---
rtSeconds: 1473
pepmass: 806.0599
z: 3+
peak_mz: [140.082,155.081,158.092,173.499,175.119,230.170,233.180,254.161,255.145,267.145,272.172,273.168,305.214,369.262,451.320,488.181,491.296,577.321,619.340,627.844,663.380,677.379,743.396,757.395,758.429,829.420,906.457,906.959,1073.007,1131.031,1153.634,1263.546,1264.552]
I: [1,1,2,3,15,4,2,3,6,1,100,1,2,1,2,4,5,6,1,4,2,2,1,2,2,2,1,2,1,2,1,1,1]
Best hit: (tmtpro)-K(tmtpro)EDGDTVC(cam)SGPGMSDPR, very high
Modified residues: a TMTpro tag on the N-terminus, a TMTpro tag on K1 and carbamidomethylation on C8 | Elemental formula: C86[13C]14H164N24[15N]4O36S2 | Precursor error: -3.2 ppm | Intensity explained: 88% | Cleavages seen: 10 of 16 | Protein: CLIP-associating protein 2 (Clasp2, Q99JD4) | Protein's organism: Rattus norvegicus | Measured neutral mass: 2415.158 Da
Ions assigned: 155.08 (internal GP), 158.09 (y1-NH3), 175.12 (y1), 254.16 (y2-H2O), 255.15 (y2-NH3), 272.17 (y2), 305.21 (intact tag), 369.26 (b1(2+)), 488.18 (internal PGMSD), 491.30 (b3(2+)), 577.32 (b5(2+)), 627.84 (b6(2+)), 677.38 (b7(2+)), 757.40 (b8(2+)), 829.42 (b10(2+)), 906.46 (b12(2+)), 906.96 (b12(2+) 13C), 1073.01 (b15(2+)), 1153.63 (b5), 1263.55 (y12), 1264.55 (y12 13C)

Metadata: Taxon: Rattus norvegicus. Conditions of this sample: material: whole brain. The peptides come from proteins digested with trypsin. Instrument: Orbitrap Fusion; fragmentation: HCD.